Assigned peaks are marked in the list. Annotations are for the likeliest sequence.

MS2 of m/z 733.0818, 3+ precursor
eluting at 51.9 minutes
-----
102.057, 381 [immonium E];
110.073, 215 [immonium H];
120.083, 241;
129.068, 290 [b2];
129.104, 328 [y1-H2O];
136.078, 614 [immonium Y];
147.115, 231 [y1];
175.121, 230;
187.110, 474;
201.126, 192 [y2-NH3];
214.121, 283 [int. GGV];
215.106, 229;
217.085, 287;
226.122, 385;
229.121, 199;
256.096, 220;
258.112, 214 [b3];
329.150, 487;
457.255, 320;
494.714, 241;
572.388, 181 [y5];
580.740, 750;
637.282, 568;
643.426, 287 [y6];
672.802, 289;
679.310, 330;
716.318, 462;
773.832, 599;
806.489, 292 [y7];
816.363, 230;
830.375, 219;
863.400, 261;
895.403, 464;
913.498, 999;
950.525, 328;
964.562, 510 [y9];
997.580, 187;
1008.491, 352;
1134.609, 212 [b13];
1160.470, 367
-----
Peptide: AGETVLIHAGAGGVGTYAIQLAK, 0.90
Chemical formula: C98H161N27O30; Monoisotopic mass: 2196.1903 Da; Precursor mass error: +15.1 ppm; Share of listed intensity explained: 30%; Bonds covered: 8 of 22; Neutral mass: 2196.224 Da

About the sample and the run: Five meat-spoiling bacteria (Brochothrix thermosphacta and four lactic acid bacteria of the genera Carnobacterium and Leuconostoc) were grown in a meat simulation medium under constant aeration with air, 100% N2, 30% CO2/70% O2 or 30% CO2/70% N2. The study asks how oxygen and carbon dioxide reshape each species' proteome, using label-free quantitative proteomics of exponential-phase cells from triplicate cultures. Sample details: material: bacterial cells; medium: meat simulation medium; time: exponential growth phase. Protease used: trypsin. Spectra were acquired by HCD fragmentation; the instrument was Q Exactive HF-X.